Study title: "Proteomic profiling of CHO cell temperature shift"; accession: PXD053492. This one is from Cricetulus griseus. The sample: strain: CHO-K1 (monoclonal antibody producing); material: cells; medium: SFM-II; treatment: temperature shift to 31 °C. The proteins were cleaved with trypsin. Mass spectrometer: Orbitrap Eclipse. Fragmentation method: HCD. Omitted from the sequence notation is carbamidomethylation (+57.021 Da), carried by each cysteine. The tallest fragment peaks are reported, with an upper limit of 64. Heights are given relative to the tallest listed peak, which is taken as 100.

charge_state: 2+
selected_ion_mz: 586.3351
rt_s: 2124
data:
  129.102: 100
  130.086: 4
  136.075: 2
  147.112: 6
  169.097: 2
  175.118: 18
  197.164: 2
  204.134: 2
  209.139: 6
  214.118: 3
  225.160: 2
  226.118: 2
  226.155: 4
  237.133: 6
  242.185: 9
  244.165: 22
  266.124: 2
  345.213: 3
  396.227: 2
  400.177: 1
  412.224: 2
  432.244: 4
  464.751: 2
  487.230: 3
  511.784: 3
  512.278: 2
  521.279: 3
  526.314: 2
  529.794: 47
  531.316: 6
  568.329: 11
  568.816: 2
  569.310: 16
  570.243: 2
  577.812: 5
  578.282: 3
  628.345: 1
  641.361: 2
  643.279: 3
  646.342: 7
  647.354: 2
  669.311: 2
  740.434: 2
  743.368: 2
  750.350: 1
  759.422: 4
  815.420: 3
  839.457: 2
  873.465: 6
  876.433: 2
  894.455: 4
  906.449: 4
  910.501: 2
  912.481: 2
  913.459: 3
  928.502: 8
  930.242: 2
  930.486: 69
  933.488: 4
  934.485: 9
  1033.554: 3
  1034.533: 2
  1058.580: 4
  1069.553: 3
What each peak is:
y_1 +K: 147.112
y_2 +P: 244.165
y_3 +T: 345.213
y_4 +S: 432.244
y_5 +V: 531.316
y_6 +D: 646.342
y_7 +L: 759.422
y_8 +N: 873.465
y_9 +G: 930.486
y_10 +K: 1058.580
y_10^2: 529.794
b_2 +IK: 242.185
b_6: 641.361
b_7 +V: 740.434
b_9 +ST: 928.502
y_1-18: 129.102
y_1-17: 130.086
y_2-18: 226.155
y_9-18: 912.481
y_9-17: 913.459
y_10-17^2: 521.279
b_2-17: 225.160
b_4-17: 396.227
b_9-18: 910.501
Match: IKGNLDVSTPK
How sure: almost certain, 99%
Modified residues: none
Monoisotopic mass: 1170.6608 Da
Mass error: -4.4 ppm
Matched intensity: 69%
Bonds covered: 10 of 10
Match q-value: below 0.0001
Neutral mass: 1170.656 Da
Residues whose order the peaks leave open: none